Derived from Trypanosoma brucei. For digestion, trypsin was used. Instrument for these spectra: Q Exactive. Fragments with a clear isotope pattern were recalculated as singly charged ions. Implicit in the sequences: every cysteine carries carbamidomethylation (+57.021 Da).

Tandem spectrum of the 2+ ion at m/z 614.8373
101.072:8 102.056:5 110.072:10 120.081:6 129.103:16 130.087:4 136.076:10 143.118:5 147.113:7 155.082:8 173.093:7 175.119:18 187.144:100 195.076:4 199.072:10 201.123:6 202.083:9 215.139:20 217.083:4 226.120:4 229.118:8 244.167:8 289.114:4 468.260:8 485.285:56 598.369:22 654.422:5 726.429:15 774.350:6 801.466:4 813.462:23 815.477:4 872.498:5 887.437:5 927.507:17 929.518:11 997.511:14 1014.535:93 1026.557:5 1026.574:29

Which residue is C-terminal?
That is arginine (R).

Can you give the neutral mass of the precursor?
1227.660 Da, where the mass equals 2 times (m/z − 1.00728).

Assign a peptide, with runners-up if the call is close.
TISNSQLPNVR
Confidence: confident, 99%

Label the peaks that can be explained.
101.072: imm. Q | 175.119: y1 | 187.144: a2 | 201.123: internal IS | 202.083: internal SN | 215.139: b2 | 289.114: internal SNS | 468.260: y4-NH3 | 485.285: y4 | 598.369: y5 | 726.429: y6 | 813.462: y7 | 927.507: y8 | 997.511: y9-NH3 | 1014.535: y9

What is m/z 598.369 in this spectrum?
The peak at m/z 598.369 comes from y5, that is, the last 5 residues (LPNVR), charge 1+.

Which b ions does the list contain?
b2.

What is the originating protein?
Uncharacterized protein (Tb11.47.0007, Q387B0), residues 625 to 635.

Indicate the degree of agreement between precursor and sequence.
Referenced to the computed m/z of 614.8359, the error is +2.4 ppm.